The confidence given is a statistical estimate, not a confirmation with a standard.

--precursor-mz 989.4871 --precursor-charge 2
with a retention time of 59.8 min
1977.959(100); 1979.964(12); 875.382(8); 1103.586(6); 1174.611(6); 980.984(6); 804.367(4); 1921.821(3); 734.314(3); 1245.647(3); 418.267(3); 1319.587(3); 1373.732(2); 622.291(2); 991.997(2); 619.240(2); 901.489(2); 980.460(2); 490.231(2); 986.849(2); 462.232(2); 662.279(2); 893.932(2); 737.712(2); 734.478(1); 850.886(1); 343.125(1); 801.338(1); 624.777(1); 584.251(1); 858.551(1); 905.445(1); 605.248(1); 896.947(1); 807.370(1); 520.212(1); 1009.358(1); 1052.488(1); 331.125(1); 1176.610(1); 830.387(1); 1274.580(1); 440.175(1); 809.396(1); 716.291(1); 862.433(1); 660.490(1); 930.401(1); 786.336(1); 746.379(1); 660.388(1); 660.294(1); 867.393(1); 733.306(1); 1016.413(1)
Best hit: APSYADQAASNELLETGIK
Confidence in the match: 90%
Theoretical neutral mass: 1976.9691 Da | Bond coverage: 8 of 18 | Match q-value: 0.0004 | Stretches of unproven order: A1-P2, S3-A5, S10-L13, L14-E15, T16-K19
Ion assignments: int(SNE) 331.125, y4 418.267, a5 462.232, b5 490.231, b6 605.248, y6 660.388, b7-NH3 716.291, b7 733.306, b8-H2O 786.336, b8 804.367, b9 875.382, y17-NH3++ 896.947, y17++ 905.445, parent-H2O++ 980.460, parent-NH3++ 980.984, y10 1103.586, y11 1174.611, y12 1245.647, y13 1373.732, parent 1977.959

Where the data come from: Proteins were cut into peptides with trypsin. Measurements were performed with timsTOF Pro as the instrument.